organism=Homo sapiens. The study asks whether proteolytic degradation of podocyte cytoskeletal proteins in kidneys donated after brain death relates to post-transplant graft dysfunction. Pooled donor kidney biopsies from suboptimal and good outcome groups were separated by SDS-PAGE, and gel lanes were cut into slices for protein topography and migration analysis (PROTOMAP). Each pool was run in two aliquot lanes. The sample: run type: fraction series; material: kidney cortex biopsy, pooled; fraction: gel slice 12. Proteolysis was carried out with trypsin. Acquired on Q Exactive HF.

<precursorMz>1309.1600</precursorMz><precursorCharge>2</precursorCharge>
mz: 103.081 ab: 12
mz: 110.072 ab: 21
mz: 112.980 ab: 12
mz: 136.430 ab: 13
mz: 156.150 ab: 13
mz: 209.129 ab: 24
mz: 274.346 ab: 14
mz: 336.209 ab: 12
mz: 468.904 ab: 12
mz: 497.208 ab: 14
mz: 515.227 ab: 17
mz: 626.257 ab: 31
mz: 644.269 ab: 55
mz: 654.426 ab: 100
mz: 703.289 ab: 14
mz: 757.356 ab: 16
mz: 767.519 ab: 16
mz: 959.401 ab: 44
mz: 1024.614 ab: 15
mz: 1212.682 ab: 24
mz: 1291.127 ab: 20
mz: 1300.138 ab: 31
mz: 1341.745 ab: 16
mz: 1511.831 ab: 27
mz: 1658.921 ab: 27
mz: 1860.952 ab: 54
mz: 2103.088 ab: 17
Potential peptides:
1) [Acetyl]-TFSHELSDFGLESTAGEIPVVAIR	40%
Marked peaks: immonium H = 110.072; b4-H2O = 497.208; b4 = 515.227; b5-H2O = 626.257; b5 = 644.269; y6 = 654.426; b6 = 757.356; y7 = 767.519; b8 = 959.401; y10 = 1024.614; y12 = 1212.682; precursor-H2O++ = 1300.138; y13 = 1341.745; y15 = 1511.831; y16 = 1658.921; y18 = 1860.952; y20 = 2103.088